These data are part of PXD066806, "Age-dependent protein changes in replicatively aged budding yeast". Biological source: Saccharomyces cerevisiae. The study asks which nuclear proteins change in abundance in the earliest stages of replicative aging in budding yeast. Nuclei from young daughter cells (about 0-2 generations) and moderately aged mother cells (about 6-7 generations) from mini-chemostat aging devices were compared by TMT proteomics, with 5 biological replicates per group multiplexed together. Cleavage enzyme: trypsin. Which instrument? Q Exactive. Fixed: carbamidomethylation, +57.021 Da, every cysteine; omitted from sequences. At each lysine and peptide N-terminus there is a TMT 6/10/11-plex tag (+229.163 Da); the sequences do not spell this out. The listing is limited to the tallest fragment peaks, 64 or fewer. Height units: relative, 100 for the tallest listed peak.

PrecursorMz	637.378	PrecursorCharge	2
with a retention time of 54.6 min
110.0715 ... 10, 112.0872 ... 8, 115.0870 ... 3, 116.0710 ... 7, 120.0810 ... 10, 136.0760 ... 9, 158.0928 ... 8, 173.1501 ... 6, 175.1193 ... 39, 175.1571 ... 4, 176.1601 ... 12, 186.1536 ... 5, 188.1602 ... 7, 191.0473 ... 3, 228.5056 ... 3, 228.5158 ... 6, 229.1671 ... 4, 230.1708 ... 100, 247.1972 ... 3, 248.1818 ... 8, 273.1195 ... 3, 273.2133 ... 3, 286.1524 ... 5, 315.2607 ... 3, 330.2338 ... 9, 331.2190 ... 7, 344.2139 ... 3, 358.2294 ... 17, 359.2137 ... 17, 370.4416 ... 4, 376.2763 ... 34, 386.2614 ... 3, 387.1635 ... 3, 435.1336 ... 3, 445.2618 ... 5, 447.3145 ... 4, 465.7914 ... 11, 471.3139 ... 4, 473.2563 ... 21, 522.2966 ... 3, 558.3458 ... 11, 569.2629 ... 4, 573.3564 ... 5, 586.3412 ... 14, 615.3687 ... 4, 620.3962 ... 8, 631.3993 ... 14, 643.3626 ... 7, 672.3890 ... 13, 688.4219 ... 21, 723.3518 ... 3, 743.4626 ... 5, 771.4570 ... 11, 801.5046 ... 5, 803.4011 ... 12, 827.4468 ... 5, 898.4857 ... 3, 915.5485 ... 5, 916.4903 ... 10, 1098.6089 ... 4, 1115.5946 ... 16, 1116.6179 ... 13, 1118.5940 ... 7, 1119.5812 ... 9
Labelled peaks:
230.17,cleaved tag
331.22,a1
359.21,b1
376.28,y1
445.26,a2
447.31,y2
473.26,b2
558.35,a3
586.34,b3
615.37,a4
631.40,y4
643.36,b4
688.42,y5
801.50,y6
827.45,b6
898.49,b7
915.55,y7
Proposed peptide: ENLGPSAK
How sure: very strong
Mods: only the fixed ones | Cleavages seen: 6 of 7 | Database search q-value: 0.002 | Source protein: Alanine/arginine aminopeptidase (AAP1, P37898) | Protein positions: 87-94 | Order not shown by the fragments: P5-S6